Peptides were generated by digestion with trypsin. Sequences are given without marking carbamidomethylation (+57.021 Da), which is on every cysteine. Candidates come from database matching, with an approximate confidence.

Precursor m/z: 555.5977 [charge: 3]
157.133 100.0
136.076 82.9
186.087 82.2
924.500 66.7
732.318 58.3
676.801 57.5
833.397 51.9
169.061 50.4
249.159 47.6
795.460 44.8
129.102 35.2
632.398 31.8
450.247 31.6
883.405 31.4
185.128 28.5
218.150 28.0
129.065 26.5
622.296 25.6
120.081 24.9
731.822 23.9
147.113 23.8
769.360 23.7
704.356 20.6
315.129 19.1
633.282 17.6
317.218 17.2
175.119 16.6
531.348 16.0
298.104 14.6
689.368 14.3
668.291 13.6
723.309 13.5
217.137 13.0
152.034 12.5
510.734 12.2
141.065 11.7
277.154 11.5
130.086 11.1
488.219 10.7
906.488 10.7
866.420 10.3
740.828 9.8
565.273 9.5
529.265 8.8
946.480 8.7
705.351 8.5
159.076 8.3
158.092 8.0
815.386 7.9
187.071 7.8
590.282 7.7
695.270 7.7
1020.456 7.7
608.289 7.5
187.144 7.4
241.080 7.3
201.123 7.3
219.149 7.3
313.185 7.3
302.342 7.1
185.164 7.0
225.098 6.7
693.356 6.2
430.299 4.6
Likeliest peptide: ALQSGTSHNFGDGFAR - 0.99
Elemental formula: C71H105N23O24
Monoisotopic mass: 1663.7703 Da
Precursor mass error: +0.6 ppm
Explained intensity: 36%
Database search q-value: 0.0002
Precursor neutral mass: 1663.771 Da
Ions assigned: 157.133 (a2+); 732.318 (y14-NH3++); 676.801 (y13++); 450.247 (y4+); 883.405 (y8+); 185.128 (b2+); 622.296 (y6+); 120.081 (imm F); 731.822 (y14-H2O++); 769.360 (y7+); 633.282 (y12++); 175.119 (y1+); 668.291 (y13-NH3++); 510.734 (y9++); 740.828 (y14++); 565.273 (y5+); 158.092 (y1-NH3+); 1020.456 (y9+); 313.185 (b3+)